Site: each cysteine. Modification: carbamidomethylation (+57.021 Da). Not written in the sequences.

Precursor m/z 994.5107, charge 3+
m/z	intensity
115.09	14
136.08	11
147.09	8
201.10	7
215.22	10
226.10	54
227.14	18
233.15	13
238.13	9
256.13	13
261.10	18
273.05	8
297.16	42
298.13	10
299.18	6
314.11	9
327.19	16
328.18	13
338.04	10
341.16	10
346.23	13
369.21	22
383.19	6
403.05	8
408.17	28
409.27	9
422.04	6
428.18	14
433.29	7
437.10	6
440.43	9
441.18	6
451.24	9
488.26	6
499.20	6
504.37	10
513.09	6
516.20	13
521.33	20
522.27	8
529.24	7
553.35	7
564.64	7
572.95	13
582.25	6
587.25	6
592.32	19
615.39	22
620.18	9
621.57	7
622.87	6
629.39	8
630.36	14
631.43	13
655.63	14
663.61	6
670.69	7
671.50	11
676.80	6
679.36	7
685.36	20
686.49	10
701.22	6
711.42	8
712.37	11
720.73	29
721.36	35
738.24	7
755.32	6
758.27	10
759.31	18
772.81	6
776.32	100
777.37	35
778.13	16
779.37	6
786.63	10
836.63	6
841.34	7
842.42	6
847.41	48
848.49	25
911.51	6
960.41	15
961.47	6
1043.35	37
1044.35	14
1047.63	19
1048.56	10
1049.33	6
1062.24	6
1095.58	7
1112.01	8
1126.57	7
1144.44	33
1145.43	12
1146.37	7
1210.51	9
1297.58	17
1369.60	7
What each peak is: y1 147.09 | y2 261.10 | y3 408.17 | y4 521.33 | y5 592.32 | y5²⁺ 297.16 | y6 679.36 | y7 776.32 | y8 847.41 | y9 960.41 | y10 1047.63 | y11 1210.51 | y12 1297.58 | b2 233.15 | b3 346.23 | b5 615.39 | b6 712.37 | b7 841.34 | b9 1043.35 | b10 1144.44 | b10²⁺ 572.95 | b12 1369.60 | b12²⁺ 685.36 | b13²⁺ 721.36 | b14²⁺ 786.63 | y7-H2O 758.27 | y7-NH3 759.31 | immonium Y 136.08 | y3 isotope 409.27 | y7 isotope 777.37 | y8 isotope 848.49 | y9 isotope 961.47 | b9 isotope 1044.35 | y10 isotope 1048.56 | b10 isotope 1145.43
Matches:
#1 MTLLRPESDTPQAMLSYSLAPSALFNK	0.99
Modifications: none; Elemental formula: C132H213N33O41S2; Calculated monoisotopic mass: 2980.5038 Da; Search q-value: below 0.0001; Protein match: Uncharacterized protein (SPN3US_0099, G5DEJ2); Location: 171-197; Measured neutral mass: 2980.510 Da; Order not shown by the fragments: M1-T2, L4-R5, S8-D9, P11-Q12

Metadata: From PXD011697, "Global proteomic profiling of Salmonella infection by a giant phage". Organism of origin: Salmonella phage SPN3US. Sample details: material: cells; medium: M9CA medium with glucose. Enzymatic digestion was performed using trypsin. Tandem mass spectra were obtained on Orbitrap Fusion Lumos. Fragment m/z values are accurate only to about 0.5.